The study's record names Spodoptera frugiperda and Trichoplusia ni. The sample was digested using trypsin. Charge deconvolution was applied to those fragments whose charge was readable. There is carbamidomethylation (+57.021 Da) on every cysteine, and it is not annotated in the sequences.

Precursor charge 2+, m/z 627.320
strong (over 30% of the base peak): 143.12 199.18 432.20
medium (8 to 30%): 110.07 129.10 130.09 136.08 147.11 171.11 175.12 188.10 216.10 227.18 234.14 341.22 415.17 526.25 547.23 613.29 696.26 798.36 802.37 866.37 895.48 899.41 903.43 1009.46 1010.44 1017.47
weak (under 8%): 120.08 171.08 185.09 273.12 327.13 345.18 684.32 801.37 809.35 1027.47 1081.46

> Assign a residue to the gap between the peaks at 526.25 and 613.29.
A difference of 87.04 is observed; it matches serine (S), residue mass 87.03.

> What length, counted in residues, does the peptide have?
Number of residues: 11.

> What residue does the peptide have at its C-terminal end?
Lysine [K].

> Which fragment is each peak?
147.11 [y1]; 234.14 [y2]; 526.25 [y4]; 613.29 [y5]; 684.32 [y6]; 798.36 [y7]; 899.41 [y8]; 1027.47 [y9]; 227.18 [b2]; 129.10 [y1-H2O]; 130.09 [y1-NH3]; 345.18 [y3-H2O]; 1009.46 [y9-H2O]; 1010.44 [y9-NH3]; 199.18 [a2]; 273.12 [int(NAS)]; 136.08 [Imm-Y]

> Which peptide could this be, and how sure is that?
LLQTNASYESK
ID confidence: 99%

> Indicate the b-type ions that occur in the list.
b2.

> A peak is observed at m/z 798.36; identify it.
The signal at m/z 798.36 is annotated y7: the last 7 residues (NASYESK), charge 1+.

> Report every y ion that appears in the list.
y1, y2, y4, y5, y6, y7, y8 and y9.

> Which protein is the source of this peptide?
Protein lava lamp-like (LOC118263635, A0A9R0CWJ0, Spodoptera frugiperda), residues 989 to 999; the same sequence is also encoded elsewhere (other genes: 1).